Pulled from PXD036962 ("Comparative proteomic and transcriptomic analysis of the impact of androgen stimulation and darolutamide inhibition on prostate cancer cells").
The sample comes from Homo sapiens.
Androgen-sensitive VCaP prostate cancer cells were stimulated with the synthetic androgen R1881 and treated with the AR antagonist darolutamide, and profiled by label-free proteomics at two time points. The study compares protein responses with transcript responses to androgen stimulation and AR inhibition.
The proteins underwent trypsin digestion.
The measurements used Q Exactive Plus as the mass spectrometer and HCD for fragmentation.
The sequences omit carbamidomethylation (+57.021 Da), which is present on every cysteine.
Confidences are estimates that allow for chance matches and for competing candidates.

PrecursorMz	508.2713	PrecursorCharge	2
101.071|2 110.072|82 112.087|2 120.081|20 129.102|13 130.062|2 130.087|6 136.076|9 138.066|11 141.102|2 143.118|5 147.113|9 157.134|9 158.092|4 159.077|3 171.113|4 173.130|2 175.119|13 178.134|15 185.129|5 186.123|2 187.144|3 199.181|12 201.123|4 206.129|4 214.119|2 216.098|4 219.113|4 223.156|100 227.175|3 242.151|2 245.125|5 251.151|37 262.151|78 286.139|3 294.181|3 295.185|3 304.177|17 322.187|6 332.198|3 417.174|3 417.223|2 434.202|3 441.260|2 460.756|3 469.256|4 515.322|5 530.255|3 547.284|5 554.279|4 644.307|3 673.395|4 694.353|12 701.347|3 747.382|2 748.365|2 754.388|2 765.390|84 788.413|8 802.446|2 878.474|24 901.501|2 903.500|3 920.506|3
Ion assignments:
* 175.12 = y1
* 262.15 = y2
* 434.20 = y4
* 547.28 = y5
* 694.35 = y6
* 765.39 = y7
* 878.47 = y8
* 251.15 = b2
* 322.19 = b3
* 469.26 = b4
* 754.39 = b7
* 158.09 = y1-17
* 245.13 = y2-17
* 417.17 = y4-17
* 530.26 = y5-17
* 747.38 = y7-18
* 748.37 = y7-17
* 304.18 = b3-18
* 223.16 = a2
* 441.26 = a4
* 143.12 = IG-28 internal
* 157.13 = IA-28 internal
* 171.11 = IG internal
* 185.13 = IA internal
* 219.11 = AF internal
* 286.14 = IGD internal
* 332.20 = IAF internal
* 110.07 = immonium H
* 112.09 = immonium R-17
* 120.08 = immonium F
Leading candidate: HIAFIGDSR (0.99)
PTMs: none
Formula: C45H70N14O13
Monoisotopic mass: 1014.5247 Da
Mass error: +3.3 ppm
Explained intensity: 78%
Source protein: N-acetylneuraminate (7)9-O-acetyltransferase (CASD1, Q96PB1)
Residues: 87-95
Taxon: Homo sapiens
Neutral mass: 1014.528 Da
Order not shown by the fragments: G6-D7